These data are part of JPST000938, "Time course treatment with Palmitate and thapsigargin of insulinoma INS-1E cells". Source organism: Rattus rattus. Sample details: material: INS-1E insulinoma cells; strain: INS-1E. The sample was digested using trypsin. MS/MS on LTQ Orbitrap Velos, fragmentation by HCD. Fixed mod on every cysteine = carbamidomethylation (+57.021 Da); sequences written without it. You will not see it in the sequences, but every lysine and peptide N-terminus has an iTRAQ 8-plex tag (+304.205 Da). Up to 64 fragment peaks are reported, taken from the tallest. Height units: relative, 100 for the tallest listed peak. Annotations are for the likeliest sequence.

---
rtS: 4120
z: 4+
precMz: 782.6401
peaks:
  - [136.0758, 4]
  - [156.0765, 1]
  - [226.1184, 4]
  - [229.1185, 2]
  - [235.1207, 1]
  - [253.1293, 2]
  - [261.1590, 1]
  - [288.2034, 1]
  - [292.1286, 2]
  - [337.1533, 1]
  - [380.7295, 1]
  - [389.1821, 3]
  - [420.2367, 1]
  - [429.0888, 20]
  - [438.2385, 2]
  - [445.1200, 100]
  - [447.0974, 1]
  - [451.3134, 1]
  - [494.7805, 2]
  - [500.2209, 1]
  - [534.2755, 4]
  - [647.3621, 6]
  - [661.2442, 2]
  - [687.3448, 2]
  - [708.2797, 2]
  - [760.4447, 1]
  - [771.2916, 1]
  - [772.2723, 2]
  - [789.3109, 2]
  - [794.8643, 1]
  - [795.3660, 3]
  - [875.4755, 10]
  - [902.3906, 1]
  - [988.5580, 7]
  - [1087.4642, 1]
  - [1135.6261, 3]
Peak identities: 156.0765 y1 +H, 253.1293 y2 +P, 661.2442 y5 +TM(ox)C, 789.3109 y6 +Q, 902.3906 y7 +I, 1087.4642 y9 +NA, 794.8643 y13²⁺, 420.2367 b1 +D, 534.2755 b2 +N, 647.3621 b3 +I, 760.4447 b4 +I, 875.4755 b5 +D, 988.5580 b6 +L, 1135.6261 b7 +F, 235.1207 y2-H2O, 771.2916 y6-H2O, 772.2723 y6-NH3, 389.1821 int YQP, 687.3448 int PQYLNA, 136.0758 Y immonium
Peptide call: DNIIDLFLYQPQYLNAIQTM(ox)CPH
Assignment confidence: 0.99
Competing matches: nothing close
PTMs: oxidation on M20; Backbone bonds with an ion: 14 of 22; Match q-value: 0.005; Source protein: Eukaryotic translation initiation factor 3 subunit E (Eif3e, Q641X8); Position in protein: 230-252; Termini: one end was not made by the enzyme; Order not shown by the fragments: L8-Q10, P11-L14, N15-A16, T19-C21